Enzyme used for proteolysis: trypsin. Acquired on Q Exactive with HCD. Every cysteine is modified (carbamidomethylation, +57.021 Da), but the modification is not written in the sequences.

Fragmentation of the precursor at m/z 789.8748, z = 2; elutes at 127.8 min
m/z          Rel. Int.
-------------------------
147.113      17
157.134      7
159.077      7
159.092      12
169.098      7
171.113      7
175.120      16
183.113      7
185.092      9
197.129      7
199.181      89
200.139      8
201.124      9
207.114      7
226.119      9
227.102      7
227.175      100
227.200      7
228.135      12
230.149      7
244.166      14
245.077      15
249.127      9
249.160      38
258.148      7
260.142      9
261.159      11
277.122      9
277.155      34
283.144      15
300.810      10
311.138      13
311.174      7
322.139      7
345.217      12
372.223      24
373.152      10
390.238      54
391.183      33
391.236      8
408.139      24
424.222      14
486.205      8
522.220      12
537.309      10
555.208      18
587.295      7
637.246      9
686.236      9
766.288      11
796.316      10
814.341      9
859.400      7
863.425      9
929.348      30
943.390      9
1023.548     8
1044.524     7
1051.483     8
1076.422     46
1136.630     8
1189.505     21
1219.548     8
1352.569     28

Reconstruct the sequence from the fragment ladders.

At charge 2+, a precursor m/z of 789.8748 gives a neutral mass of 1577.735 Da.

y series read C-terminus first; origin at water plus a proton (19.018):
y 391.183: +372.165 = possibly W + W
y 522.220: +131.037 = M
y 637.246: +115.026 = D
y 766.288: +129.042 = E
y 929.348: +163.060 = Y
y 1076.422: +147.074 = F
y 1189.505: +113.083 = L/I
y 1352.569: +163.064 = Y
The last y ion falls 226.17 short of MH+, which corresponds to possibly L/I + L/I

For the b series, read from the N-terminus and start from a proton (1.007):
b2 227.175: +226.168 = possibly L/I + L/I
b3 390.238: +163.063 = Y

The steps fix <226.168>YLFYEDM<372.165>, where a mass stands for residues that they leave open. Read L as L or I.

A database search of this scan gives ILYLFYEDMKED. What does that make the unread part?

- IL: calculated 226.168, observed 226.168
- KED: calculated 372.164, observed 372.165
Its calculated mass is 1577.732 Da, and the precursor gives 1577.735.

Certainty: very high
Ions assigned:
y3	391.183
y4	522.220
y5	637.246
y6	766.288
y7	929.348
y8	1076.422
y9	1189.505
y10	1352.569
b2	227.175
b3	390.238
y2-H2O	245.077
b3-H2O	372.223
a2	199.181
internal LY-CO	249.160
internal MK	260.142
internal LF	261.159
internal LY	277.155
internal FY-CO	283.144
internal FY	311.138
internal YED	408.139
internal YLF	424.222
internal LYLF	537.309
internal FYED	555.208